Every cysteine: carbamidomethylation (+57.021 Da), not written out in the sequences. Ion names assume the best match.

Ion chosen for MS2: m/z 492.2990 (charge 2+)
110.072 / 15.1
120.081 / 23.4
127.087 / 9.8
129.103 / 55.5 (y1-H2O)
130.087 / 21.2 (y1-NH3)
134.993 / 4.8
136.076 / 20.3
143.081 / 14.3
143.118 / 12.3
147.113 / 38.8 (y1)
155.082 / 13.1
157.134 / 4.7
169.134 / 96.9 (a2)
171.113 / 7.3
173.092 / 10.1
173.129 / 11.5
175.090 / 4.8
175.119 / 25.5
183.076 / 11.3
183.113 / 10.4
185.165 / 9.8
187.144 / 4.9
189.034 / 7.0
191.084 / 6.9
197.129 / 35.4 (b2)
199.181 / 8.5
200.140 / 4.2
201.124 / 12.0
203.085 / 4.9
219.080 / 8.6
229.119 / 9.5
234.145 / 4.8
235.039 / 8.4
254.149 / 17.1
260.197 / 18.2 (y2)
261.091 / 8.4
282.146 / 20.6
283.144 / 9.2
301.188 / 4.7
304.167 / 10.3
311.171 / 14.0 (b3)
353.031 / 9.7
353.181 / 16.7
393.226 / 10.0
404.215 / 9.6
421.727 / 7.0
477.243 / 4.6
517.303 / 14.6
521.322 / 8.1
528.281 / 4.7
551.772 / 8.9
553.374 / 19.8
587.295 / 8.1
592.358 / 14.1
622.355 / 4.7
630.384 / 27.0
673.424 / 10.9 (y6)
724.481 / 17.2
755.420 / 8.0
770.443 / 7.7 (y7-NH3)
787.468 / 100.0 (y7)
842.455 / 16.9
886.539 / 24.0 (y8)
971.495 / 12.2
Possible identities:
* PVNSVNILK, probability 99%
Mods: none; Share of listed intensity explained: 42%; Species: Homo sapiens; Observed mass: 982.583 Da; Order taken from the database: S4-I7

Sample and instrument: Material from Homo sapiens was analysed. Fragmentation was done with HCD.